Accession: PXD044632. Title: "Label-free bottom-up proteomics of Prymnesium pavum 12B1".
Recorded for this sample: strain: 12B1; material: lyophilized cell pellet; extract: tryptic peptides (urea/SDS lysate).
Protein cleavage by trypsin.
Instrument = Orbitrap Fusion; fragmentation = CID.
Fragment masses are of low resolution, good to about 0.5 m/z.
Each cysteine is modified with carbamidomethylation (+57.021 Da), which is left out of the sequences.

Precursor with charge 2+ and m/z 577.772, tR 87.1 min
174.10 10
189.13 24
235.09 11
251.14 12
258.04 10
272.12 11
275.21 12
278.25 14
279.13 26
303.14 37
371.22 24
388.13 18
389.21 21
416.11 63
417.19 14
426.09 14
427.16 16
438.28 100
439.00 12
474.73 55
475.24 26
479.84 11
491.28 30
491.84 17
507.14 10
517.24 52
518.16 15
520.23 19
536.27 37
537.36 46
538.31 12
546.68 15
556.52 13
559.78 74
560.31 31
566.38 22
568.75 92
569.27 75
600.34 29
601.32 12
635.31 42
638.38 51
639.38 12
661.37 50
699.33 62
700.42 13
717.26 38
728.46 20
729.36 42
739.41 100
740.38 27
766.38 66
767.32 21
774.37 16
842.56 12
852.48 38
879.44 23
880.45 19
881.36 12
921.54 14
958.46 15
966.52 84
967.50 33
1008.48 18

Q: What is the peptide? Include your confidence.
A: {"TSSLMDEIMK": "99%"}

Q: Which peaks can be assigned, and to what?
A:
b2: 189.13
b3-18: 258.04
y2: 278.25
b4-18: 371.22
b4: 389.21
y4 or b5: 520.23
precursor-18^2+: 568.75
y5: 635.31
y6: 766.38
y6 isotope: 767.32
y7: 879.44
y8: 966.52
y8 isotope: 967.50
b9: 1008.48

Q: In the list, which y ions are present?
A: y2, y5, y6, y7 and y8.

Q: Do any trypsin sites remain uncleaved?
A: No, none.